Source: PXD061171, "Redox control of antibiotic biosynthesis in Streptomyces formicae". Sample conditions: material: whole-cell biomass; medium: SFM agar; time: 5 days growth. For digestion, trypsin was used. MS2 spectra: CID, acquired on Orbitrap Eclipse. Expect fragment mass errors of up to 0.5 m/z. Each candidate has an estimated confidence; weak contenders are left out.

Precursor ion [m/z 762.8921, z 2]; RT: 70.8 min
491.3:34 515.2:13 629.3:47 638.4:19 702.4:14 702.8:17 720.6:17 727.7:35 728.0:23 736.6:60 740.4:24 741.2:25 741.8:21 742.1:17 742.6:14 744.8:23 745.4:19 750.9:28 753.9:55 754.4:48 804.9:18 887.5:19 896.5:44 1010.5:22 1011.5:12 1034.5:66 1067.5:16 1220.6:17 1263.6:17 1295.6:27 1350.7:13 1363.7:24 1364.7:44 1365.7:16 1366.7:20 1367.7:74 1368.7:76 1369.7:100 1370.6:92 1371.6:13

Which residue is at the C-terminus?
Arginine, R.

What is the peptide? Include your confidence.
(tmtpro)-WFEENGPVSR
Probability: 99%

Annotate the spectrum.
y9+ (1034.5) | precursor-H2O++ (753.9) | y6+ (629.3) | b4+ (896.5) | b1+ (491.3) | y7-H2O+ (740.4) | b5+ (1010.5) | b2+ (638.4) | y8+ (887.5) | b8+ (1263.6) | b6+ (1067.5) | b9+ (1350.7) | y5+ (515.2) | b5+ isotope (1011.5)

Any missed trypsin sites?
None were missed.

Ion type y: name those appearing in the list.
y5, y6, y8 and y9.

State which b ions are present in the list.
b1, b2, b4, b5, b6, b8 and b9.